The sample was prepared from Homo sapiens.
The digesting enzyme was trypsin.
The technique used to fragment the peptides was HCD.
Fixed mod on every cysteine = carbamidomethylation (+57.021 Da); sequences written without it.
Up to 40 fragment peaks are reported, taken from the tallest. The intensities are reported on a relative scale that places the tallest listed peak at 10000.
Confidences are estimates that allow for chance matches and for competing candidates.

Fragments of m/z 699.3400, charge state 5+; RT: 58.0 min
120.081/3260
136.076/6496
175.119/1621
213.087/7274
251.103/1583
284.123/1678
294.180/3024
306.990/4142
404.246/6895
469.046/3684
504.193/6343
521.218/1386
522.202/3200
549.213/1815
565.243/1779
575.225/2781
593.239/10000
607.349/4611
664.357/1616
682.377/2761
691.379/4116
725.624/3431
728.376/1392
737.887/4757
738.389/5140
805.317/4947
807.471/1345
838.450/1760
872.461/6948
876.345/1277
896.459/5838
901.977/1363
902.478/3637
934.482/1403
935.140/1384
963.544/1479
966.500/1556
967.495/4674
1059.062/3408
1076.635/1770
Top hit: MGFSTAPDAPYTHWKQTVFYLEDYLTVRR (prob. 90%)
Molecular formula: C162H234N40O45S | Monoisotopic mass: 3491.6972 Da | From protein: Protein arginine N-methyltransferase 8 (PRMT8, Q9NR22) | Position in protein: 322-350 | Taxon: Homo sapiens | Residues whose order the peaks leave open: M1-P7, D8-A9, P10-H13, W14-K15, Q16-V18, Y20-D23, Y24-R28
Marked peaks: imm(F) at 120.08, imm(Y) at 136.08, y1 at 175.12, APD internal at 284.12, y6++ at 404.25, y10++ at 664.36, y11++ at 737.89, y11++ isotope at 738.39, y6 at 807.47, y20+++ at 872.46, y14++ at 901.98, y22+++ at 934.48, y16++ at 1059.06